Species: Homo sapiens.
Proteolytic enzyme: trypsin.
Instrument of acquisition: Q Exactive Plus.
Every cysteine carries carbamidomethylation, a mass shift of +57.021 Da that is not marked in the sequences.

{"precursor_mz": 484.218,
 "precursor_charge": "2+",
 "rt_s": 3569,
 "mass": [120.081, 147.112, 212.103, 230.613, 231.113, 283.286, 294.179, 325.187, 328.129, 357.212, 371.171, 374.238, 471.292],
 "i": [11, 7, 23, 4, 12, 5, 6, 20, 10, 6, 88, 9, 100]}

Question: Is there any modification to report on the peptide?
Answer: Affirmative: cyclisation to pyroglutamate on the N-terminus and phosphorylation on S3.

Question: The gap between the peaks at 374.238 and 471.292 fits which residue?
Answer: The spacing of 97.054 matches proline (P), whose residue mass is 97.053.

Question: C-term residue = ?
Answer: Lysine, symbol K.

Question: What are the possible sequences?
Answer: [-17.0265]-QFS[+79.9663]APNLK (very strong)

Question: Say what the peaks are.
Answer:
m/z 120.081: imm F
m/z 147.112: y1
m/z 212.103: internal PN
m/z 231.113: a2
m/z 325.187: internal PNL
m/z 328.129: b3-98
m/z 357.212: y3-17
m/z 374.238: y3
m/z 471.292: y4

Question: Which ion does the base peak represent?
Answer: m/z 471.292, ion y4, the last 4 residues (PNLK), charge 1+.

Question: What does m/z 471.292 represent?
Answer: The identity of the m/z 471.292 peak is y4: the last 4 residues (PNLK), charge 1+.

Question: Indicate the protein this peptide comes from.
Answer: Isoform 3 of Kinesin-like protein KIF1B (KIF1B, O60333-3), residues 1139 to 1146.